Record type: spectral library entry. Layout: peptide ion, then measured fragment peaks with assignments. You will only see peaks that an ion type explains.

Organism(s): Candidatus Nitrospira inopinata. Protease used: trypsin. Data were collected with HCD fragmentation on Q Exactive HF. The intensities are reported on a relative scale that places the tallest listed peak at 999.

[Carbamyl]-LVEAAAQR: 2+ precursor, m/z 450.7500
72.082=721 <immonium V>
84.045=30 <immonium E-H2O>
86.097=530 <immonium L/I>
101.071=47 <immonium Q>
102.056=67 <immonium E>
129.103=818 <a1>
143.082=29 <internal AA>
157.097=999 <b1>
158.093=35 <y1-NH3>
172.108=19 <internal AQ-CO>
175.119=217 <y1>
200.103=29 <internal AQ>
201.124=94 <internal VE-CO>
214.119=38 <internal AAA>
223.129=25 <y4++>
228.171=50 <a2>
229.119=156 <internal VE>
256.166=246 <b2>
286.152=99 <y2-NH3>
300.155=25 <internal VEA>
303.178=81 <y2>
342.179=23 <internal AAAQ>
343.162=18 <internal EAAA>
357.188=41 <y3-NH3>
374.216=189 <y3>
385.208=130 <b3>
428.226=37 <y4-NH3>
445.253=345 <y4>
456.246=45 <b4>
499.263=19 <y5-NH3>
516.290=737 <y5>
627.320=108 <y6-H2O>
628.308=28 <y6-NH3>
645.332=997 <y6>
744.401=376 <y7>
Match confidence: good, 90%

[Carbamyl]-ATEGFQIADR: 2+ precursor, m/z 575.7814
84.045=112 <immonium E-H2O>
86.097=381 <immonium L/I>
87.056=115 <a1>
101.072=94 <immonium Q>
102.056=164 <immonium E>
115.051=295 <b1>
120.081=268 <immonium F>
175.119=584 <y1>
188.103=94 <a2>
198.087=299 <b2-H2O>
216.098=176 <b2>
288.119=154 <internal TEG>
327.131=151 <b3-H2O>
333.156=89 <internal GFQ>
361.183=406 <y3>
402.164=130 <b4>
474.267=356 <y4>
585.297=103 <y5-NH3>
602.326=406 <y5>
749.395=322 <y6>
806.417=999 <y7>
935.459=325 <y8>
1036.507=136 <y9>
Match confidence: good, 90%